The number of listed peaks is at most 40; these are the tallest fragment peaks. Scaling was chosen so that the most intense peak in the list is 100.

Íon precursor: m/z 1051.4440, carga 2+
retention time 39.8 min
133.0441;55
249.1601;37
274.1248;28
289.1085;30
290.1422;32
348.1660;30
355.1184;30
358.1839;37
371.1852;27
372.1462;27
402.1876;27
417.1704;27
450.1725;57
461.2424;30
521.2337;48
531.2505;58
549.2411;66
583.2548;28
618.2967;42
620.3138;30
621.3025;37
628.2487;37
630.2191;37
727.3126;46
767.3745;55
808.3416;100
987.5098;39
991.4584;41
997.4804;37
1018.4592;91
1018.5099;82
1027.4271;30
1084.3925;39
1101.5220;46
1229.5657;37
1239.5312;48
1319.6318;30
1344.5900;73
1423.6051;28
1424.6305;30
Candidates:
  LYC[Carbamidomethyl]EQDQM[Oxidation]PIC[Carbamidomethyl]VVC[Carbamidomethyl]DR: fairly confident, 90%
Calculated mass: 2100.8737 Da | Mass error: -0.1 ppm | Matched intensity: 34% | Bonds covered: 6 of 15 | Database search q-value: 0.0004 | From protein: Zinc finger protein RFP (Trim27, Q62158) | Position in protein: 105-120 | Precursor neutral mass: 2100.873 Da | Order not shown by the fragments: L1-Q7, P9-I10, C11-V12, D15-R16
Interpreted peaks:
* 249.16 = a2
* 290.14 = y2
* 372.15 = QDQ internal
* 450.17 = y3
* 549.24 = y4
* 583.25 = y9(2+)
* 808.34 = y6
* 1018.46 = y8
* 1084.39 = b8
* 1229.57 = y10-CH4SO
* 1344.59 = y11-CH4SO

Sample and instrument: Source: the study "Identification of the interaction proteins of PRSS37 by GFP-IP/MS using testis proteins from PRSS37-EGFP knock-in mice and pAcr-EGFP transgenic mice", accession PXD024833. Organism of origin: Mus musculus. Proteolysis: trypsin. Mass spectrometer: TripleTOF 5600.